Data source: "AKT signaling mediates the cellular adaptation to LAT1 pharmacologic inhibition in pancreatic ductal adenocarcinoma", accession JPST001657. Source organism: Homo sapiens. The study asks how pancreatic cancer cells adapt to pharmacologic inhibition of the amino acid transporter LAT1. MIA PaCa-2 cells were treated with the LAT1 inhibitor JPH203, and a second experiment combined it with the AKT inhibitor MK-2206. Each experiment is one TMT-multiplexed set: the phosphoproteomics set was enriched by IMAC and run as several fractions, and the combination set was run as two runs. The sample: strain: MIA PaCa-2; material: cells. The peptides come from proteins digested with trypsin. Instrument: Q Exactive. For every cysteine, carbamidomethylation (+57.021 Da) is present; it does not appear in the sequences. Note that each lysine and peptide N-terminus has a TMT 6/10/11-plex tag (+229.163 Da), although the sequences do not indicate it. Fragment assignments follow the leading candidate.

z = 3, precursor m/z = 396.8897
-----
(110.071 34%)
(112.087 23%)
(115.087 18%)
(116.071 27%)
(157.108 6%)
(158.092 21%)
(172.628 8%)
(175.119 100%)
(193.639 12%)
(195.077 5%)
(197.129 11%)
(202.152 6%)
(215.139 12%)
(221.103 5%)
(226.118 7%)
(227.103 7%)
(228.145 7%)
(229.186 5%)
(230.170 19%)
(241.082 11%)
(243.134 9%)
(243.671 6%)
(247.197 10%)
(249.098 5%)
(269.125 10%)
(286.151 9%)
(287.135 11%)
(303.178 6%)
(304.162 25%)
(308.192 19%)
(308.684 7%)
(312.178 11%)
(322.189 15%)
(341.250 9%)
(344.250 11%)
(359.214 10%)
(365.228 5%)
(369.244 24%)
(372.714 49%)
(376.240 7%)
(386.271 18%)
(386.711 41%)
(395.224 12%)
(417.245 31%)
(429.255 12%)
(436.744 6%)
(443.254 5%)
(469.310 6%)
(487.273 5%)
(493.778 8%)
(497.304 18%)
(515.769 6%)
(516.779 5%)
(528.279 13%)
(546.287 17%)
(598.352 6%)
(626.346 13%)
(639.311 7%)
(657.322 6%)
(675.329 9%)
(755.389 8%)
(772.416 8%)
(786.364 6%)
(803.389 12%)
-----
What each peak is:
112.087 imm(R-NH3)
157.108 y1-H2O
158.092 y1-NH3
175.119 y1
193.639 b1^2
215.139 int(EI-CO)
230.170 whole tag
243.134 int(EI)
286.151 y2-H2O
287.135 y2-NH3
304.162 y2
322.189 b3^2
386.271 b1
386.711 b4^2
417.245 y3
443.254 b5^2
497.304 b2-NH3
528.279 y4-H2O
546.287 y4
626.346 b3-NH3
657.322 y5-H2O
675.329 y5
755.389 b4-NH3
772.416 b4
786.364 y6-NH3
803.389 y6
Putative peptide: RQEEIER
ID confidence: 90%
Lower-ranked matches: RQEELER, probability 10%
PTMs: only the fixed ones | Chemical formula: C46[13C]4H86N15[15N]O17 | Theoretical neutral mass: 1187.6461 Da | Mass error: +0.9 ppm | Cleavages seen: 6 of 6 | Order taken from the database: none